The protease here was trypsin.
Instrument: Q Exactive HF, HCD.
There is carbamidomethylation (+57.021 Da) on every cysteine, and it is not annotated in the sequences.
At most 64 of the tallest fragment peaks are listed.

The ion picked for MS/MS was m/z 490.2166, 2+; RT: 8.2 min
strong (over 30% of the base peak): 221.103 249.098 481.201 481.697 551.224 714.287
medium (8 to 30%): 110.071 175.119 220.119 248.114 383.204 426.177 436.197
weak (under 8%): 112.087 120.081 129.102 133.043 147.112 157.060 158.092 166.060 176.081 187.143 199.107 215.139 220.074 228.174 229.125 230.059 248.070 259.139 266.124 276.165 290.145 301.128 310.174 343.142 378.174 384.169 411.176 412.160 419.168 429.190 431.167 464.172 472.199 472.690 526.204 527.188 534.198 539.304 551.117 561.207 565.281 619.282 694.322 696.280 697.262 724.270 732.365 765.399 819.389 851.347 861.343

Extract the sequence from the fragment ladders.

Precursor m/z 490.2166 at 2+ works out to 978.419 Da neutral mass.

y fragments, read from the C-terminus, starting with one water and one proton (19.018):
y1 175.119: +156.101 = R
y2 290.145: +115.026 = D
y 619.282: +329.137 = a gap, not read here
y 732.365: +113.083 = L/I
y 819.389: +87.024 = S
End of the y ladder to MH+: 160.04 = C(+57.02)

What the steps support is CSL<329.137>DR; they leave the rest open. Mass does not tell L from I, so L stands for either.

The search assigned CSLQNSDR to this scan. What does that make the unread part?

329.137: QNS, 329.134 by calculation
Total: 978.419 Da calculated, 978.419 Da from the precursor.

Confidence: confident
Annotation:
- 175.119: y1 +R
- 290.145: y2 +D
- 619.282: y5 +QNS
- 732.365: y6 +L
- 819.389: y7 +S
- 248.070: b2 +CS
- 158.092: y1-NH3
- 230.059: b2-H2O
- 343.142: b3-H2O
- 133.043: a1
- 220.074: a2
- 481.697: prec-NH3 2+
- 112.087: Imm-R-NH3
Another precursor seems to contribute: QHYDCTR, charge 2, m/z 490.21; its peaks: b2 266.124, y2 276.165, b3 429.190, y3 436.197, y4 551.224, y5 714.287, y6 851.347